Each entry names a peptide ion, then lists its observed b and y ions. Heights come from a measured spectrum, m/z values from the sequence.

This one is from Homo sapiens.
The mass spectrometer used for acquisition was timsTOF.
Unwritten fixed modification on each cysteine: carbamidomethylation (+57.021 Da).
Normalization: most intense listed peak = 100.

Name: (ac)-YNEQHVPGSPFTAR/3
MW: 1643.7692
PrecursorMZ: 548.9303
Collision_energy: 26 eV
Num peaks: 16
320.124 34 b2
357.646 72 b5++
407.180 88 b6++
416.719 81 y8++
449.167 89 b3
494.272 52 y4
527.733 100 b9++
591.325 58 y5
663.333 39 y12++
678.357 48 y6
714.284 41 b5
720.355 34 y13++
735.378 72 y7
813.353 51 b6
832.431 72 y8
1054.459 20 b9

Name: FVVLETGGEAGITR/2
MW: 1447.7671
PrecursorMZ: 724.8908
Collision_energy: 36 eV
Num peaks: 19
247.144 50 b2
276.167 36 y2
346.213 95 b3
389.251 32 y3
446.272 27 y4
459.297 42 b4
517.309 71 y5
588.339 27 b5
646.352 45 y6
689.387 22 b6
703.373 58 y7
746.408 22 b7
760.395 40 y8
861.442 27 y9
932.472 16 b9
990.485 100 y10
1003.509 40 b10
1103.569 65 y11
1202.638 14 y12

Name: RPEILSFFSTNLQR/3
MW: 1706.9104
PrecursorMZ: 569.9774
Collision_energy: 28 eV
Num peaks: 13
383.204 72 b3
416.262 18 y3
496.288 53 b4
530.305 53 y4
609.372 49 b5
631.352 100 y5
696.404 58 b6
718.384 45 y6
843.472 48 b7
865.453 60 y7
990.541 98 b8
1077.573 52 b9
1099.553 41 y9

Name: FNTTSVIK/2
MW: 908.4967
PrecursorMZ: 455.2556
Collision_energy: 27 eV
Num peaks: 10
260.197 43 y2
262.119 23 b2
359.265 23 y3
446.297 31 y4
547.345 29 y5
551.246 17 b5
648.393 100 y6
650.314 29 b6
762.436 96 y7
763.398 16 b7

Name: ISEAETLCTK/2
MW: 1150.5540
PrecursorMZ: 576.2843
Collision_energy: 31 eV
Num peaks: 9
401.203 47 b4
408.191 28 y3
521.275 53 y4
622.323 58 y5
751.365 35 y6
822.403 89 y7
951.445 100 y8
1005.456 58 b9
1038.477 33 y9

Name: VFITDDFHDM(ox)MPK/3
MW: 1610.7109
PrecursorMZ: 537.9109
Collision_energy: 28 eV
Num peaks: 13
244.166 64 y2
247.144 52 b2
522.241 44 y4
576.228 82 y9++
626.752 94 y10++
637.268 47 y5
683.294 100 y11++
691.330 55 b6
756.828 32 y12++
774.327 43 y6
921.396 56 y7
1151.450 49 y9
1252.497 30 y10

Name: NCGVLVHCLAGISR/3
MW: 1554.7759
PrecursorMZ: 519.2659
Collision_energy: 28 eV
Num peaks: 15
332.102 30 b3
388.708 23 y7++
431.171 30 b4
432.257 23 y4
457.237 100 y8++
503.294 24 y5
506.771 51 y9++
527.252 30 b9++
563.313 55 y10++
612.848 42 y11++
616.378 30 y6
641.358 65 y12++
721.374 49 y13++
776.408 36 y7
913.467 28 y8

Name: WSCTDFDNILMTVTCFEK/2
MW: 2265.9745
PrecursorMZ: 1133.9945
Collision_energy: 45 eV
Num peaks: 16
423.224 49 y3
535.197 30 b4
583.254 57 y4
650.224 100 b5
684.302 22 y5
783.371 70 y6
884.418 82 y7
912.319 62 b7
1015.459 21 y8
1128.543 47 y9
1139.446 47 b9
1241.627 33 y10
1252.530 33 b10
1355.670 43 y11
1470.697 38 y12
1484.618 47 b12

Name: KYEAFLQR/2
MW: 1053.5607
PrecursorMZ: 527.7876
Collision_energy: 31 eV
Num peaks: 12
292.166 16 b2
303.178 21 y2
416.262 10 y3
421.208 11 b3
492.245 21 b4
563.330 17 y4
634.367 30 y5
639.314 8 b5
752.398 12 b6
763.410 100 y6
880.456 6 b7
926.473 62 y7

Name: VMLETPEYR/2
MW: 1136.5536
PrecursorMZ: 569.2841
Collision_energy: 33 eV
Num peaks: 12
231.116 10 b2
338.182 14 y2
344.200 6 b3
467.225 7 y3
473.243 7 b4
564.278 69 y4
574.291 4 b5
665.325 72 y5
794.368 71 y6
907.452 100 y7
963.449 4 b8
1038.492 22 y8

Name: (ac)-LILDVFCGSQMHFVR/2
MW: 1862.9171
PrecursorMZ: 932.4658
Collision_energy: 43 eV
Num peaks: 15
269.186 30 b2
421.256 29 y3
497.297 50 b4
558.315 47 y4
596.365 100 b5
689.355 47 y5
743.434 38 b6
817.414 48 y6
904.446 17 y7
961.467 39 y8
1121.498 28 y9
1268.566 28 y10
1367.635 20 y11
1443.676 19 b12
1482.662 23 y12